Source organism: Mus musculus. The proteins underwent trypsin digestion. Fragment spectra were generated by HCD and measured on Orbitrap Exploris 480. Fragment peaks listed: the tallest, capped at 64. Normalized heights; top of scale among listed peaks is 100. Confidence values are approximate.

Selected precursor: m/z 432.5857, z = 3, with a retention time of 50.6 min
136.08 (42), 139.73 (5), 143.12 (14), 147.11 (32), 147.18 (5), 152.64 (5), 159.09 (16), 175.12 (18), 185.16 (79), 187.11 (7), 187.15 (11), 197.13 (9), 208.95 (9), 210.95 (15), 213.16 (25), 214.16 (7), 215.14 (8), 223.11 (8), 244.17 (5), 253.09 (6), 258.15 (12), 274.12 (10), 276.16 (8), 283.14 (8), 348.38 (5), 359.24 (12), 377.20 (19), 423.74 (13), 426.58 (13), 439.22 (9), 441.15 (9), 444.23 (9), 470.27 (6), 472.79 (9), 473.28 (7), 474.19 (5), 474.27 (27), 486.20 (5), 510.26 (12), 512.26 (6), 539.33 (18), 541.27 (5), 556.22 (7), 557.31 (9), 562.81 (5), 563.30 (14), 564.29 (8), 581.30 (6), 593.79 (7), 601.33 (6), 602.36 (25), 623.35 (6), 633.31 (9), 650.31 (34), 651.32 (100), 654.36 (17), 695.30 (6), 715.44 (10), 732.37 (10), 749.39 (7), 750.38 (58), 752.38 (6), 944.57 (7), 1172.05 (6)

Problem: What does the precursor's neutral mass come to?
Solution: Result 1294.735 Da; calc: (m/z − 1.00728) × 3.

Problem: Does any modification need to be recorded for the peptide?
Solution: The answer is no.

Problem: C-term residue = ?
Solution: Arginine (R)

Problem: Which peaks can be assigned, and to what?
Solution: y1 = 175.12 | y3 = 359.24 | prec-H2O 3+ = 426.58 | y8 2+ = 472.79 | y4 = 474.27 | b5-H2O = 563.30 | b5 = 581.30 | y5 = 602.36 | y6 = 715.44 | y8 = 944.57

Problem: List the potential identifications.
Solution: HTLTQIKDAIR
Assignment confidence: 0.99
Lower-ranked matches: none close

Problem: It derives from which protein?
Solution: T-complex protein 1 subunit zeta (Cct6a, P80317), residues 382 to 392.

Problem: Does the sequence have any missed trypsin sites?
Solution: Yes, 1: after K7.

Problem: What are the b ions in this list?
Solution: b5.